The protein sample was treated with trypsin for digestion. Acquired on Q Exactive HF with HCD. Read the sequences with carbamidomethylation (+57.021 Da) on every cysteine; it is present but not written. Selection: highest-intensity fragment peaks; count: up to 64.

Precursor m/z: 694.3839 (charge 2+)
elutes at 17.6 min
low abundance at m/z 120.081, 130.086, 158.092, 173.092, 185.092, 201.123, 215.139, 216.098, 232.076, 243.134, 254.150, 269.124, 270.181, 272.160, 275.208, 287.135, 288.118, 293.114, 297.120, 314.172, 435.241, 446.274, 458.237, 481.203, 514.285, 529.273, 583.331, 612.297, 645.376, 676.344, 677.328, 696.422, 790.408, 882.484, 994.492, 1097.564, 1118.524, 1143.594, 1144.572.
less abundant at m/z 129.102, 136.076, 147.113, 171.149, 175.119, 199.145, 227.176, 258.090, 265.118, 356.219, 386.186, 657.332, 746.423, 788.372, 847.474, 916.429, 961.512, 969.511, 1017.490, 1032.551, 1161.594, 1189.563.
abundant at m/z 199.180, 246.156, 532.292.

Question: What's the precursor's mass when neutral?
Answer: The expression (m/z − 1.00728) × 2 evaluates to 1386.753 Da.

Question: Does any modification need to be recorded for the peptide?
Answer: None to report.

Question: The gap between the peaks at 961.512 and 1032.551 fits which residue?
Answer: The interval measures 71.039 and matches alanine (A), residue mass 71.037.

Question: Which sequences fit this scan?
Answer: LIEANTTIPCKK - very high

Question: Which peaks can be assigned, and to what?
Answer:
- y1-H2O+, 129.102
- y1-NH3+, 130.086
- y1+, 147.113
- a2+, 199.180
- int(TI), 215.139
- int(NT), 216.098
- b2+, 227.176
- int(IE), 243.134
- int(PC), 258.090
- int(ANT-H2O), 269.124
- y2+, 275.208
- int(ANT), 287.135
- int(IEA), 314.172
- b3+, 356.219
- int(PCK), 386.186
- y3+, 435.241
- y4-H2O+, 514.285
- y4+, 532.292
- y5+, 645.376
- y6+, 746.423
- y7+, 847.474
- y8+, 961.512
- y9+, 1032.551
- y10-NH3+, 1144.572
- y10+, 1161.594
Probable co-eluting peptide: VVATTQMQAPDAR [z=2] - y1+ 175.119, b2+ 199.145, y2+ 246.156, b3+ 270.181, y4+ 458.237, y5+ 529.273, y6+ 657.332, y7+ 788.372, y8+ 916.429, y10+ 1118.524, y11+ 1189.563